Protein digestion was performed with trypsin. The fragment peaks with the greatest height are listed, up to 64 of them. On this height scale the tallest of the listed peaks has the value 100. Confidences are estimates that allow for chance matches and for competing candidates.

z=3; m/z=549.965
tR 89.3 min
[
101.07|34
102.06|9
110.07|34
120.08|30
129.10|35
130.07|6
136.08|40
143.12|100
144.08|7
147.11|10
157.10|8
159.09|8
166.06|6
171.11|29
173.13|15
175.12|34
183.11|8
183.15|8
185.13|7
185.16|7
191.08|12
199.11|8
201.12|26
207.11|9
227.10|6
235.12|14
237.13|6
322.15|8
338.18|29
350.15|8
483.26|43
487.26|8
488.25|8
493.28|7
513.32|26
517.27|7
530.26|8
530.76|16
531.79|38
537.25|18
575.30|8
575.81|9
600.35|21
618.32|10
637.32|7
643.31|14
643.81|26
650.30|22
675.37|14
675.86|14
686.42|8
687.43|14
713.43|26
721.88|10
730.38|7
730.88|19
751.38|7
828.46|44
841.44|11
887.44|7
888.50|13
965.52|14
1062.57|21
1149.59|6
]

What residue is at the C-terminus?
Arginine, i.e. R.

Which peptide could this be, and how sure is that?
- GLQSLSPHDLSPLQR - near certain

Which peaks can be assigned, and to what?
175.12 y1, 513.32 y4, 600.35 y5, 713.43 y6, 828.46 y7, 965.52 y8, 483.26 y8++, 1062.57 y9, 531.79 y9++, 1149.59 y10, 575.30 y10++, 675.37 y12++, 171.11 b2, 730.38 y13-H2O++, 730.88 y13-NH3++, 143.12 a2, 173.13 int. SL-CO, 183.11 int. SL-H2O, 201.12 int. SL, 350.15 int. PHD, 101.07 Imm-Q, 110.07 Imm-H, 575.81 y10++ M+1

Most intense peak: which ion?
You are looking at a2 at m/z 143.12, which corresponds to the first 2 residues (GL), charge 1+, minus CO.

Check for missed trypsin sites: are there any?
No, none.

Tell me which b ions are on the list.
b2.

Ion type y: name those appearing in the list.
y1, y4, y5, y6, y7, y8, y9, y10 and y12.